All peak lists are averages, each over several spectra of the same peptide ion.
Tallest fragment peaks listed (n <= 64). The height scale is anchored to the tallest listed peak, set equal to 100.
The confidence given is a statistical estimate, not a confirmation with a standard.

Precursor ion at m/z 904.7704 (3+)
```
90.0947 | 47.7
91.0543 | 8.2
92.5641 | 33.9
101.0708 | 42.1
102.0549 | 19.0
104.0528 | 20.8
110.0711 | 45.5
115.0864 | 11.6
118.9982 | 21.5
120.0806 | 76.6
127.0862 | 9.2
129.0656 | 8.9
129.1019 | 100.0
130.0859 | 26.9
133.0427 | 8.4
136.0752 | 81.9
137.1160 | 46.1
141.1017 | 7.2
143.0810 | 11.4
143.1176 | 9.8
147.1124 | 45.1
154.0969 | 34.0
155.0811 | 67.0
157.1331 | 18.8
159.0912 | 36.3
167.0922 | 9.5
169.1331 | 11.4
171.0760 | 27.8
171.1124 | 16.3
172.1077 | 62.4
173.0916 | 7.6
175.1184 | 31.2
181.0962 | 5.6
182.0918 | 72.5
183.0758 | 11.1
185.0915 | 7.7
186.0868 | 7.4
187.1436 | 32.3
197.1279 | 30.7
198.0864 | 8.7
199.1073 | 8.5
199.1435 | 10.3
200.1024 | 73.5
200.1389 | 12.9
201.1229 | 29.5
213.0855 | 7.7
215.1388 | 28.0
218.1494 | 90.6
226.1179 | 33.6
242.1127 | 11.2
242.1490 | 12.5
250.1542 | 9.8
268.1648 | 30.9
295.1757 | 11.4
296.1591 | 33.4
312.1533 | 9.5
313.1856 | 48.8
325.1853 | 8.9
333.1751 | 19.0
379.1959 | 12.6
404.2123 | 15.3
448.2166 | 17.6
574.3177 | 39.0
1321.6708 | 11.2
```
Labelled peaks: 101.0708 = a1; 102.0549 = imm(E); 104.0528 = imm(M); 115.0864 = int(AA-28); 129.0656 = int(AG); 129.1019 = y1-18; 130.0859 = y1-17; 136.0752 = imm(Y); 143.0810 = int(AA); 143.1176 = int(GL-28); 147.1124 = y1; 167.0922 = y3^2; 171.1124 = int(GL); 172.1077 = a2; 182.0918 = b2-18; 183.0758 = b2-17; 187.1436 = int(IT-28); 197.1279 = int(IT-18); 200.1024 = b2; 200.1389 = y2-18; 201.1229 = y2-17; 215.1388 = int(IT); 218.1494 = y2; 242.1490 = int(GLA); 295.1757 = b3-18; 296.1591 = b3-17; 313.1856 = b3; 333.1751 = y3; 404.2123 = y4; 574.3177 = y6; 1321.6708 = y12
Best match: QAITSAGTGCMAALDAERYLDGLADAK
Chance of being right: 0.90
Monoisotopic mass: 2711.2895 Da | Protein's organism: Escherichia coli | Stretches of unproven order: Q1-A2, T4-D15, A16-D21, G22-L23

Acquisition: The specimen is from Escherichia coli. These are HCD spectra.